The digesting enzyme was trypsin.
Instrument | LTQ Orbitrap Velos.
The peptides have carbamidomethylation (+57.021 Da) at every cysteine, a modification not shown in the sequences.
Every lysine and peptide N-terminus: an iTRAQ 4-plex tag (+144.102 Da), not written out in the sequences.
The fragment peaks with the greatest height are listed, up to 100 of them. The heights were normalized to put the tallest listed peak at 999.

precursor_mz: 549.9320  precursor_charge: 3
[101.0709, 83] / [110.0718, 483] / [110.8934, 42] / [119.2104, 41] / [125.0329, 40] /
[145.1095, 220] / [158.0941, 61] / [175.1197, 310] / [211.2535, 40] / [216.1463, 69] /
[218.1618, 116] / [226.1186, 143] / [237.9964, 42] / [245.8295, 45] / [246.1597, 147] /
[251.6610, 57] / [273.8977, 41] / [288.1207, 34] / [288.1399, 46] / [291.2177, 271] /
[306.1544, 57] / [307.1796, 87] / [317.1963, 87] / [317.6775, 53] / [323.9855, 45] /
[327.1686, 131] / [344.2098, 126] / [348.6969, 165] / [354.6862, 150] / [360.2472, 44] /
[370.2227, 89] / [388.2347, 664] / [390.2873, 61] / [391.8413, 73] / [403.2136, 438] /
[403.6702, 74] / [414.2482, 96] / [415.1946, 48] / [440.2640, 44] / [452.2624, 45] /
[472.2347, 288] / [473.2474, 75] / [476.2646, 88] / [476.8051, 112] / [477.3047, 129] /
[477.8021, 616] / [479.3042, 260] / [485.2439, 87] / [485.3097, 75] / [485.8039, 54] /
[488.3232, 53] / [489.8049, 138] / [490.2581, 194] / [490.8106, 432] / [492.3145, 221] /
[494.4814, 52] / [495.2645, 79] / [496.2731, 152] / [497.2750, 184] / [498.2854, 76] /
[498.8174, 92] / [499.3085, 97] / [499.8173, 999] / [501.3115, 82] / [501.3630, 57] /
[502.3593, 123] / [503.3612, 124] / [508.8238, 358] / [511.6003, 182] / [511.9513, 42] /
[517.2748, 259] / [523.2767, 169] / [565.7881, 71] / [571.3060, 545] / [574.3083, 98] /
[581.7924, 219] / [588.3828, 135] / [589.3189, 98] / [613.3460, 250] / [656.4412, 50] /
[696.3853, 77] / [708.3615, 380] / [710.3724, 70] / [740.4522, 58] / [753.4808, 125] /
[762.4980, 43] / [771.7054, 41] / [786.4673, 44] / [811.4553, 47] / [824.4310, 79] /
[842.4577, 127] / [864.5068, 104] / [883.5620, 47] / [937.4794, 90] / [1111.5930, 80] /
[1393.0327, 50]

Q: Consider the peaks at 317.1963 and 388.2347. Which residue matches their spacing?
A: Spacing 71.0384 -> alanine (A), residue mass 71.0371.

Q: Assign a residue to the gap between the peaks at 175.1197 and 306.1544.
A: The gap amounts to 131.0347; the matching residue is methionine (M) at residue mass 131.0405.

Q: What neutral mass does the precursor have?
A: Neutral mass = 3 × (m/z − 1.00728) = 1646.774 Da.

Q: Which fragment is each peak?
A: b3+ = 388.23, y5-H3PO4+ = 571.31, imm. H = 110.07, y3+ = 403.21, y6-H3PO4+ = 708.36, y1+ = 175.12, y4-H3PO4+ = 472.23, p-H3PO4+++ = 517.27, b5+ = 613.35, whole tag = 145.11, y10-H3PO4++ = 581.79, b8++ = 490.26, y6-H3PO4++ = 354.69, int(PQT) = 327.17, b7+ = 842.46, b10-H3PO4++ = 574.31, y8-H3PO4+ = 937.48, b3-H2O+ = 370.22, b2+ = 317.20, imm. Q = 101.07, b7-H2O+ = 824.43, b6-H2O+ = 696.39, y6++ = 403.67, b1+ = 216.15, y1-NH3+ = 158.09, y2+ = 306.15

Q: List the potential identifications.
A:
1. ATAPQTQHVS(+79.97)PMR	99%

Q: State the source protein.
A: Elongation factor 1-delta (EEF1D, P29692), residues 124 to 136.

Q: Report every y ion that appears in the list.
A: y1, y2, y3 and y6.

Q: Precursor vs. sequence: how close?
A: +1.2 ppm, based on a calculated m/z of 549.9313.

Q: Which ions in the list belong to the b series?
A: b1, b2, b3, b5, b7 and b8.